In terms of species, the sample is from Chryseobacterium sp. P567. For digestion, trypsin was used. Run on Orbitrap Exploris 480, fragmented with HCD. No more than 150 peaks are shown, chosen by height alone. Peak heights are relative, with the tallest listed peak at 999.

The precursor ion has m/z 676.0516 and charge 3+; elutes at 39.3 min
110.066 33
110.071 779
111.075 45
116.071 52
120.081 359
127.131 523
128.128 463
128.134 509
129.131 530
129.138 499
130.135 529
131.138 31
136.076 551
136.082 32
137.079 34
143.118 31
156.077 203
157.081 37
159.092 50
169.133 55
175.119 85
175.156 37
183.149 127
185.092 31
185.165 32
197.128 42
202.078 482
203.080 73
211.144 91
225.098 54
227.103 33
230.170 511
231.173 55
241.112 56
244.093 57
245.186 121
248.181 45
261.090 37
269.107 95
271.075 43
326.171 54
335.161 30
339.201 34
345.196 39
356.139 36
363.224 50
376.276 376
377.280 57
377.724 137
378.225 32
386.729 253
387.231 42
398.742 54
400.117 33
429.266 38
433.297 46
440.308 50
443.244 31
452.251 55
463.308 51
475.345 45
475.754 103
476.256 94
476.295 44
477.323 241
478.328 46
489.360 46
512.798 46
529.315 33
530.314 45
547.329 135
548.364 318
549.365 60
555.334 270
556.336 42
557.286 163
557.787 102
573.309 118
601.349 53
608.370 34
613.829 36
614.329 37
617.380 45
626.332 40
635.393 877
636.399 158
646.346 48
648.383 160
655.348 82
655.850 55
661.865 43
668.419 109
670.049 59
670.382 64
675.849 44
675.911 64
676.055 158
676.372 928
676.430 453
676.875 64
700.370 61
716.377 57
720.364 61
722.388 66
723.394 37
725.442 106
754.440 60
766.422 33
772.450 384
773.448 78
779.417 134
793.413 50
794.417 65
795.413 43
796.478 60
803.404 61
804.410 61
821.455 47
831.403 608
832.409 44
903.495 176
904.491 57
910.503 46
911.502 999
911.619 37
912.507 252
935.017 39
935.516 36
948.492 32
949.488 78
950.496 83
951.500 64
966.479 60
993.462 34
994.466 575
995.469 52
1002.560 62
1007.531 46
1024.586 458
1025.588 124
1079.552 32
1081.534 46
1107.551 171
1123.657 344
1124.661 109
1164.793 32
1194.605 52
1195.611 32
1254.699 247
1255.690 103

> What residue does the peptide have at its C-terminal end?
Lysine, K.

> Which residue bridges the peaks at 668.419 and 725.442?
The two peaks differ by 57.023; this matches glycine (G), residue mass 57.021.

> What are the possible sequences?
(+229.16)-PIDLGADIVMHSATK(+229.16)
Match probability: 99%

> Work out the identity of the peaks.
- 110.07: H immonium
- 111.08: H immonium isotope
- 127.13: reporter
- 128.13: reporter
- 128.13: reporter
- 129.13: reporter
- 129.14: reporter
- 130.14: reporter
- 131.14: reporter
- 225.10: internal-HS
- 230.17: intact tag
- 231.17: intact tag isotope
- 241.11: internal-MH-CO
- 244.09: internal-GAD
- 269.11: internal-MH
- 356.14: internal-MHS
- 376.28: y1
- 377.28: y1 isotope
- 377.72: y5-H2O++
- 378.23: y5-H2O++ isotope
- 386.73: y5++
- 387.23: y5++ isotope
- 440.31: b2
- 443.24: y6-H2O++
- 452.25: y6++
- 477.32: y2
- 478.33: y2 isotope
- 548.36: y3
- 549.37: y3 isotope
- 555.33: b3
- 556.34: b3 isotope
- 617.38: y4-H2O
- 635.39: y4
- 636.40: y4 isotope
- 668.42: b4
- 670.05: parent-H2O+++
- 670.38: parent-H2O+++ isotope
- 676.06: parent+++
- 725.44: b5
- 754.44: y5-H2O
- 772.45: y5
- 773.45: y5 isotope
- 796.48: b6
- 903.50: y6
- 904.49: y6 isotope
- 911.50: b7
- 912.51: b7 isotope
- 1002.56: y7
- 1024.59: b8
- 1025.59: b8 isotope
- 1123.66: b9
- 1124.66: b9 isotope
- 1254.70: b10

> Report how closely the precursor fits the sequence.
The error is -0.2 ppm relative to the theoretical m/z of 676.0518.